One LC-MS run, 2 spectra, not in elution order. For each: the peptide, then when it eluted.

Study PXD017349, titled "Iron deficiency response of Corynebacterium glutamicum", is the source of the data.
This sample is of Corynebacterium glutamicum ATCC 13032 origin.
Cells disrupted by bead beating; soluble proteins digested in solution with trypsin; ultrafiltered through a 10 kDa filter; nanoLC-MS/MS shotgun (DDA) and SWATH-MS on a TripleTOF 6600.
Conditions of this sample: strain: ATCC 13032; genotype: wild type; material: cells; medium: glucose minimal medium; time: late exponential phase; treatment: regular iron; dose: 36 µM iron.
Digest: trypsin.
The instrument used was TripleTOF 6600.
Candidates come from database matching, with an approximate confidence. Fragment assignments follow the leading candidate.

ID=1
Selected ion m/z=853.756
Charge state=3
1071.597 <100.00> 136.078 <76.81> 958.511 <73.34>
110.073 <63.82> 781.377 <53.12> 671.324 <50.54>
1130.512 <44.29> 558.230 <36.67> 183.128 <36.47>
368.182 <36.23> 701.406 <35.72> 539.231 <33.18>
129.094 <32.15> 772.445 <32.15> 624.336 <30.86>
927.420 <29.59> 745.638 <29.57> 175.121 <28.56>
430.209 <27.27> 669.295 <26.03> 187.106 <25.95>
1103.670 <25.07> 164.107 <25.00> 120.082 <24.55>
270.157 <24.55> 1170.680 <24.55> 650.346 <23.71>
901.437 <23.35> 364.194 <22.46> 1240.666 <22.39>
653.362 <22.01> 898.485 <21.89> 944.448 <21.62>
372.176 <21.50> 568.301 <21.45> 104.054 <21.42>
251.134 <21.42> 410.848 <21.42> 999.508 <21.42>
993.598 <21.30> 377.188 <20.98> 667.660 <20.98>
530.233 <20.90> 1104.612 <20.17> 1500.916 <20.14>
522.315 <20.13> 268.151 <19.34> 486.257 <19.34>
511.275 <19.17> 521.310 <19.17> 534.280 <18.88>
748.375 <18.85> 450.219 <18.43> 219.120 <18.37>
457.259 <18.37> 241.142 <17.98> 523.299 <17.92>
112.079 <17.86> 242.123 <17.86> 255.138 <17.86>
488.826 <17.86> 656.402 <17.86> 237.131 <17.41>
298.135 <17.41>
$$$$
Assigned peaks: {"immonium M": 104.05, "immonium H": 110.07, "immonium Y": 136.08, "y1": 175.12, "b3": 368.18, "y4-NH3": 521.31, "b5": 539.23, "y5": 701.41, "y6": 772.45, "b7": 781.38, "b8-NH3": 927.42, "b8": 944.45, "y8": 958.51, "y9": 1071.60, "b10": 1130.51, "y10": 1170.68}
Possible sequences:
1. MVHNGIEYADMQVIGEAYHLLR, firm
Eluted at 82.1 min

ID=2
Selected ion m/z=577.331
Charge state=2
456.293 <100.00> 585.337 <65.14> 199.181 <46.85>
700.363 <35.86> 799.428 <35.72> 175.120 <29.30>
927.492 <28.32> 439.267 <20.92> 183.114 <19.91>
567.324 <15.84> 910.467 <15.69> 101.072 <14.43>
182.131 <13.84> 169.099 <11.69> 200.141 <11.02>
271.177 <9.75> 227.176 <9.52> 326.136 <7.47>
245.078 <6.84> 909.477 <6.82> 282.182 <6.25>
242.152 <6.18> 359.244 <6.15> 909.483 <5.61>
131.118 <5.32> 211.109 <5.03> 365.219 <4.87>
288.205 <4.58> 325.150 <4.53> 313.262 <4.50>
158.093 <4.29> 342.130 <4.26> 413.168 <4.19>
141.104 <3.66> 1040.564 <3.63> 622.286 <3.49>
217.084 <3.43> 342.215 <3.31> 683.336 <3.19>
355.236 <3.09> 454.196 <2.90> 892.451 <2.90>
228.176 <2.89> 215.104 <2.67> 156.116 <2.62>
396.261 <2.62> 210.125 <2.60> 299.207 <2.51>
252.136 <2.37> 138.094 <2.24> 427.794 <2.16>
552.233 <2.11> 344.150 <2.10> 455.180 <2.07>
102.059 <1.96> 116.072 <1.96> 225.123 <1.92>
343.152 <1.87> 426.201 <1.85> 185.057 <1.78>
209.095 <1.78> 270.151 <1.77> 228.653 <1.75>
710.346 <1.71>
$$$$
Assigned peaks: {"immonium Q": 101.07, "internal-PA-CO": 141.10, "y1-NH3": 158.09, "internal-PA": 169.10, "y1": 175.12, "a2": 199.18, "internal-VD": 215.10, "internal-DE-CO": 217.08, "b2": 227.18, "internal-IQ": 242.15, "internal-DE": 245.08, "y2-NH3": 271.18, "internal-PAI": 282.18, "y2": 288.21, "internal-DEP": 342.13, "y3-NH3": 342.22, "b3": 355.24, "y3": 359.24, "internal-DEPA": 413.17, "y4-NH3": 439.27, "y4": 456.29, "y5-H2O": 567.32, "y5": 585.34, "y6-NH3": 683.34, "y6": 700.36, "y7": 799.43, "y8-H2O": 909.48, "y8-NH3": 910.47, "y8": 927.49, "y9": 1040.56}
Possible sequences:
1. IIQVDEPAIR, firm
Eluted at 46.6 min